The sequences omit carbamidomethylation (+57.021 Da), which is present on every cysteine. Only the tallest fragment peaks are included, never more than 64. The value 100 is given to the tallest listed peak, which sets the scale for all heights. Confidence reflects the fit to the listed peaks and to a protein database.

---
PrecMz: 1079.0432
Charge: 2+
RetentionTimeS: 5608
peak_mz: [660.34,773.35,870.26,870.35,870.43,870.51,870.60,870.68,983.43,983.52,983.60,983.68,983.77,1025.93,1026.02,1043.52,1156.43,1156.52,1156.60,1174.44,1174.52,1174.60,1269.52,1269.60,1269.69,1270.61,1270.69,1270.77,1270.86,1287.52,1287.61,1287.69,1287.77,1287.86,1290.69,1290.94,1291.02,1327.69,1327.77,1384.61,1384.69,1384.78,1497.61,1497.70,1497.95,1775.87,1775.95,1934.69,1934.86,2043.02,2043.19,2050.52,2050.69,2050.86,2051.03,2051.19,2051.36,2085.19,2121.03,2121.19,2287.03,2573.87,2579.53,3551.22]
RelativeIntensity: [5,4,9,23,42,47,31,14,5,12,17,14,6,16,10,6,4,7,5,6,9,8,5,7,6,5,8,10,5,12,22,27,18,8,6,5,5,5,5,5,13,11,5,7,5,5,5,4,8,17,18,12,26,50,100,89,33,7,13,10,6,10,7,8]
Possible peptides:
- NPGIFDEGGSSILPINVGNEK: 90%
Calculated mass: 2156.0750 Da; Cleavages seen: 7 of 20; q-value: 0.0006; Observed mass: 2156.072 Da; Order taken from the database: P2-I4, F5-G8, S10-I12, P14-I15, N16-K21
Annotated peaks:
- y6, 660.34
- y8, 870.51
- y9, 983.60
- b11-18, 1043.52
- b12-18, 1156.52
- b12, 1174.52
- b13-18, 1269.60
- y12, 1270.77
- b13, 1287.69
- y13, 1327.69
- y14 or b14, 1384.69
- b15, 1497.70
- y17, 1775.95
- y20, 2043.19

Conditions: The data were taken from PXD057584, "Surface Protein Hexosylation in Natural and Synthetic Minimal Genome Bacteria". Species listed for the study: Mycoplasmoides genitalium G37 and Mycoplasma mycoides subsp. capri str. GM12. The sample: strain: JCVI-Syn3A; material: membrane-enriched cell fraction; genotype: synthetic minimal genome; medium: SP4 medium with 3 mg/mL maltose; time: stationary phase; extract: trypsin/Lys-C digest, C18 cleanup. The peptides come from proteins digested with trypsin. What were the spectra measured on? LTQ Orbitrap Velos Pro. Fragment masses are of low resolution, good to about 0.5 m/z.